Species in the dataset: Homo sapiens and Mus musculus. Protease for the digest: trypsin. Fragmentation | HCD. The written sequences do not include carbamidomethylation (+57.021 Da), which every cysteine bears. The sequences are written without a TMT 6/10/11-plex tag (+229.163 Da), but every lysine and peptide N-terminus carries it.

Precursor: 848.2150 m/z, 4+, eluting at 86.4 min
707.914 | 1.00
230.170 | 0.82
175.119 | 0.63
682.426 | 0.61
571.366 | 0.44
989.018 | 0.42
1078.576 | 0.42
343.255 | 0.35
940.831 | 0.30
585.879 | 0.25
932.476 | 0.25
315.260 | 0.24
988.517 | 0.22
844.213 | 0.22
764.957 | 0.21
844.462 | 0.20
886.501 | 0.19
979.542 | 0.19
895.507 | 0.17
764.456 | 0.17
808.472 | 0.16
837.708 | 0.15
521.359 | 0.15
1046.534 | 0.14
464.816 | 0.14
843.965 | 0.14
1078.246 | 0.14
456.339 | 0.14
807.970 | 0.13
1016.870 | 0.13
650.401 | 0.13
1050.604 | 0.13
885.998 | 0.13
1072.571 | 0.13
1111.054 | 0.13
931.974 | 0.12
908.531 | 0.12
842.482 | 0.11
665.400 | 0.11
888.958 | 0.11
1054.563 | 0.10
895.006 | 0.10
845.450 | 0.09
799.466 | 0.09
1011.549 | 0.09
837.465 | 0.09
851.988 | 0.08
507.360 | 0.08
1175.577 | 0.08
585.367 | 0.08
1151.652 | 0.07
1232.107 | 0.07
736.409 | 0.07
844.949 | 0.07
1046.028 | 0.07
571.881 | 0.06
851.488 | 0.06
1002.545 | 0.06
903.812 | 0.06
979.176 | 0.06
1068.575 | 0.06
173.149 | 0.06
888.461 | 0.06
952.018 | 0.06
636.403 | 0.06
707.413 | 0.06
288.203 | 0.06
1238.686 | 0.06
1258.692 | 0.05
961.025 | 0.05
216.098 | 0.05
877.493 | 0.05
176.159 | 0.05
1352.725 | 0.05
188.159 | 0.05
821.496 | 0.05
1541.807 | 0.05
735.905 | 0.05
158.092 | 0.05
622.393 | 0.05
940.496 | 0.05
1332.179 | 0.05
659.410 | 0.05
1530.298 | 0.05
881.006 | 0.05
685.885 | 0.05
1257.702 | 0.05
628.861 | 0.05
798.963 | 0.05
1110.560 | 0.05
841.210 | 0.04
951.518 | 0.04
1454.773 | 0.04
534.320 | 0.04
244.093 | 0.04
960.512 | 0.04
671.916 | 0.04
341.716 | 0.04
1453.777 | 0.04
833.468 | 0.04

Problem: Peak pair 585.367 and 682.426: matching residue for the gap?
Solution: The residue matching the gap of 97.059 is proline (P), residue mass 97.053.

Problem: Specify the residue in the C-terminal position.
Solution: Arginine, i.e. R.

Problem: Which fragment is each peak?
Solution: 175.119 = y1, 288.203 = y2, 585.367 = y5, 682.426 = y6, 341.716 = y6^2, 534.320 = y10^2, 735.905 = y14^2, 844.949 = y16^2, 888.461 = y17^2, 931.974 = y18^2, 988.517 = y19^2, 1046.028 = y20^2, 1110.560 = y21^2, 940.496 = y24^3, 343.255 = b1, 456.339 = b2, 571.366 = b3, 464.816 = b4^2, 521.359 = b5^2, 585.879 = b6^2, 650.401 = b7^2, 707.914 = b8^2, 764.456 = b9^2, 807.970 = b10^2, 851.488 = b11^2, 895.006 = b12^2, 1072.571 = b26^3, 158.092 = y1-17, 665.400 = y6-17, 821.496 = y7-17, 908.531 = y8-17, 1050.604 = y10-17, 1151.652 = y11-17, 1238.686 = y12-17, 1352.725 = y13-17, 1453.777 = y14-17, 798.963 = b10-18^2, 799.466 = b10-17^2, 842.482 = b11-18^2, 885.998 = b12-18^2, 951.518 = b13-18^2, 952.018 = b13-17^2, 315.260 = a1, 843.965 = p-17^4, 216.098 = int. TN, 230.170 = intact tag, 736.409 = y14^2 13C, 764.957 = b9^2 13C, 808.472 = b10^2 13C, 844.213 = p-17^4 13C, 844.462 = p-17^4 13C2, 845.450 = y16^2 13C, 851.988 = b11^2 13C, 886.501 = b12-18^2 13C, 888.958 = y17^2 13C, 895.507 = b12^2 13C, 932.476 = y18^2 13C, 989.018 = y19^2 13C, 1046.534 = y20^2 13C, 1454.773 = y14-17 13C

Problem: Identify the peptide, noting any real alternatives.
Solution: IIDKLEEDISSSMTNSTAASRPPVTLR [99%]

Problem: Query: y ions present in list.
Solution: y1, y2, y5, y6, y10, y14, y16, y17, y18, y19, y20, y21 and y24.